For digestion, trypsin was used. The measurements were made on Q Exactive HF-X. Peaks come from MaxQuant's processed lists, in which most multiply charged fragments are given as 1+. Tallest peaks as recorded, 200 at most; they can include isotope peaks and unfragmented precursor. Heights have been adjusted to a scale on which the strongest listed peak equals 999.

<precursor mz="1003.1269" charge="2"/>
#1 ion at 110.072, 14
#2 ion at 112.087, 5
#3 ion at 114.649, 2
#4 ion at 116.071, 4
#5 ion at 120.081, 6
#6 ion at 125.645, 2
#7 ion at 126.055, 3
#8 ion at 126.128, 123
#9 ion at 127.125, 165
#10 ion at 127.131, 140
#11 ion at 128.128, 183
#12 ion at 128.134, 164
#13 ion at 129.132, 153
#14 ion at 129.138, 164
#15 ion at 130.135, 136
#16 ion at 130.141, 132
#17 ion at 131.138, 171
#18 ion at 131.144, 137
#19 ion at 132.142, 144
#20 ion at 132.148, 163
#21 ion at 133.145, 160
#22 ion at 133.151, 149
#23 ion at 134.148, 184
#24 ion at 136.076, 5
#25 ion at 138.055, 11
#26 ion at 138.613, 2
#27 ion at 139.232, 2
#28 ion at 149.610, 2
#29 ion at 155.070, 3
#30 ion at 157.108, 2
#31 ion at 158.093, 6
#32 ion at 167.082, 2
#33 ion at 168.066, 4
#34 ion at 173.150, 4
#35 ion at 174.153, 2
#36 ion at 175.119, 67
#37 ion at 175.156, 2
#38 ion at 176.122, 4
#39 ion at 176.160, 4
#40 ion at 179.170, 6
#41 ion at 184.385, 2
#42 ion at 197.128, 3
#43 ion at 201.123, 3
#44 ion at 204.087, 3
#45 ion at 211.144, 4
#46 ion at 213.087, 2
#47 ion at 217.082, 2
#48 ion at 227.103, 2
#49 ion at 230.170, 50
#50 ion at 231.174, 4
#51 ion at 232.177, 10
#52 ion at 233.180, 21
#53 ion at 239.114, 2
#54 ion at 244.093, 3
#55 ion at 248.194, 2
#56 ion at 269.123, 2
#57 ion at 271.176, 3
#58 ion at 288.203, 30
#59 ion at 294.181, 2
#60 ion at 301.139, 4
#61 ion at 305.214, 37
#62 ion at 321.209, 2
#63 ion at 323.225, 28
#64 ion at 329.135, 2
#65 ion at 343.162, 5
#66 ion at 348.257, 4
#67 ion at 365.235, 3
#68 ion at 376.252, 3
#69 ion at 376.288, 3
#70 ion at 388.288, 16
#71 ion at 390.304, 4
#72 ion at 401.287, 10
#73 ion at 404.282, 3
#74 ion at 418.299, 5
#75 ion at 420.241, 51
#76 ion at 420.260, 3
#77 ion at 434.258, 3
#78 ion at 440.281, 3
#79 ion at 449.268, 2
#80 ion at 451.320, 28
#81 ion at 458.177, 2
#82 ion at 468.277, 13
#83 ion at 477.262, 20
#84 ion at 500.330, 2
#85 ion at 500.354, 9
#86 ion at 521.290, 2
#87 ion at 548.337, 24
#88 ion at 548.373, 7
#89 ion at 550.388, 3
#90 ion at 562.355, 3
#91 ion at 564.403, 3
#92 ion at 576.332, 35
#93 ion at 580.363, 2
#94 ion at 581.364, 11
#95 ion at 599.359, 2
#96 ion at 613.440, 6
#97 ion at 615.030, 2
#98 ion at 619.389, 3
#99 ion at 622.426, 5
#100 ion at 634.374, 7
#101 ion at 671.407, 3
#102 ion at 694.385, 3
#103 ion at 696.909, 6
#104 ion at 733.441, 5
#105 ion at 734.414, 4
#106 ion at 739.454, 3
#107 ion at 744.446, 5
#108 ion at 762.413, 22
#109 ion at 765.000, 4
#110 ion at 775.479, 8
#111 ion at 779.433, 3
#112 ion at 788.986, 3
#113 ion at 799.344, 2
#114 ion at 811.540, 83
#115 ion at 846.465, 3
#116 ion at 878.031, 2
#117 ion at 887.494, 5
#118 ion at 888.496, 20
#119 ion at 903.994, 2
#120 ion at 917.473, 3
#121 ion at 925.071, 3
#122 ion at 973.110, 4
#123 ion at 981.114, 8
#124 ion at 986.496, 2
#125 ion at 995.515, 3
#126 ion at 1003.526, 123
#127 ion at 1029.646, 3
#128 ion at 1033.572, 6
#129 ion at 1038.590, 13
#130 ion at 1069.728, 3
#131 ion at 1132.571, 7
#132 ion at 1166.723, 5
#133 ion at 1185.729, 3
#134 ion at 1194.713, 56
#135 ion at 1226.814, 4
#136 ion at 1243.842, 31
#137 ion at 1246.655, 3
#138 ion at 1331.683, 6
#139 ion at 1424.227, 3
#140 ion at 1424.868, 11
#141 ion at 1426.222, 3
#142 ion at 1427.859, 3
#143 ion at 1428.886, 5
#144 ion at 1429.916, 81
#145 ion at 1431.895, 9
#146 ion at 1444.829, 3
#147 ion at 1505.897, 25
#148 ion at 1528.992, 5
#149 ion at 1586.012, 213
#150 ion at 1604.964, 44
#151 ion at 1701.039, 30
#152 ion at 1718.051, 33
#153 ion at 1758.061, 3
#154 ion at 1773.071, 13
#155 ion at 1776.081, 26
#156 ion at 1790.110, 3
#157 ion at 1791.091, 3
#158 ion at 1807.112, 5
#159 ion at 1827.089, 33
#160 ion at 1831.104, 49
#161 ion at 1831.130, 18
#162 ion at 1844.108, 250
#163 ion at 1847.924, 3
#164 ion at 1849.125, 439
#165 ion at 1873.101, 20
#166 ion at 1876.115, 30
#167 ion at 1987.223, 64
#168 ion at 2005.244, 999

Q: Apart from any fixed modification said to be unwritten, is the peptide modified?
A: Yes, the peptide has a TMTpro tag on the N-terminus and a TMTpro tag on K5.

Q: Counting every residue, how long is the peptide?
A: It has 12 residues.

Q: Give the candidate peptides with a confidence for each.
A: (tmtpro)-DGVWK(tmtpro)PTLVILR (0.99)

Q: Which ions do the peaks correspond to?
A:
y1	175.119
y2	288.203
y3	401.287
y4	500.354
y5	613.440
y7	811.540
y8	1243.842
y8++	622.426
y9	1429.916
y10	1528.992
y10++	765.000
y11	1586.012
b1	420.241
b2	477.262
b3	576.332
b4	762.413
b5	1194.713
b7++	696.909
b8	1505.897
b9	1604.964
b10	1718.051
b11	1831.130
y1-H2O	157.108
y1-NH3	158.093
y2-NH3	271.176
y8-NH3	1226.814
b8-H2O++	744.446
a2	449.268
a3	548.337
a4	734.414
a5	1166.723
parent	2005.244
int GVWK(tmtpro)	775.479
immonium R-NH3	112.087
tag ion	305.214
tag reporter	126.128
tag reporter	127.125
tag reporter	127.131
tag reporter	128.128
tag reporter	128.134
tag reporter	129.132
tag reporter	129.138
tag reporter	130.135
tag reporter	130.141
tag reporter	131.138
tag reporter	131.144
tag reporter	132.142
tag reporter	132.148
tag reporter	133.145
tag reporter	133.151
tag reporter	134.148
y1 iso1	176.122